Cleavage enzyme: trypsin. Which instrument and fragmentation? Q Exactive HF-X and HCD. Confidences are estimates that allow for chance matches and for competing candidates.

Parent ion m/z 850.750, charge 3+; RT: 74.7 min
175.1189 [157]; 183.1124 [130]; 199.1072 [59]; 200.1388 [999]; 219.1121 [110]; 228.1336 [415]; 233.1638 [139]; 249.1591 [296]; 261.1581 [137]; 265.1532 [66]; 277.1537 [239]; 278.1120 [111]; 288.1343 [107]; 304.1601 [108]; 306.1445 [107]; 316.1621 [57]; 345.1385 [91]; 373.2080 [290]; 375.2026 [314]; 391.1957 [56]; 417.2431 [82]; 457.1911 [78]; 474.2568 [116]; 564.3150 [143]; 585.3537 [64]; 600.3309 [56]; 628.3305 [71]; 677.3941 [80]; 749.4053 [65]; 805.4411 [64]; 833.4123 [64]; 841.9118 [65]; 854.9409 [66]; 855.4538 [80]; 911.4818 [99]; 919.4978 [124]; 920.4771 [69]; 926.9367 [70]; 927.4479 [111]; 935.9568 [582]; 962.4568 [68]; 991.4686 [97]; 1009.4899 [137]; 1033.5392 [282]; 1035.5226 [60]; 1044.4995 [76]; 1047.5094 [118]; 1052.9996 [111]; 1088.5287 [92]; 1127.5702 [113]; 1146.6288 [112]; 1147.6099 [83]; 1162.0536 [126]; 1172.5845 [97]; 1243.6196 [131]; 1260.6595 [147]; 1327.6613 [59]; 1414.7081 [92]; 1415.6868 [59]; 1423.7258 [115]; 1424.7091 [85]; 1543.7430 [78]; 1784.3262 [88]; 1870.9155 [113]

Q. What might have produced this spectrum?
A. NLFASFPTEESSINYTFKTPEK (0.99)

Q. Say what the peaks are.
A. 199.1072 [int. PT] | 200.1388 [a2] | 219.1121 [int. FA] | 228.1336 [b2] | 233.1638 [int. LF-CO] | 261.1581 [int. LF] | 278.1120 [int. NY] | 288.1343 [int. FAS-H2O] | 306.1445 [int. FAS] | 373.2080 [y3] | 375.2026 [b3] | 391.1957 [int. INY] | 457.1911 [int. PTEE] | 474.2568 [y4] | 749.4053 [y6] | 926.9367 [y16-H2O++] | 927.4479 [y16-NH3++] | 935.9568 [y16++] | 1009.4899 [y17++] | 1044.4995 [y18-NH3++] | 1052.9996 [y18++] | 1088.5287 [y19++] | 1127.5702 [y9] | 1162.0536 [y20++] | 1414.7081 [y12] | 1543.7430 [y13] | 1870.9155 [y16]

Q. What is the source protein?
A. E3 SUMO-protein ligase RanBP2 (RANBP2, P49792), residues 2595 to 2616.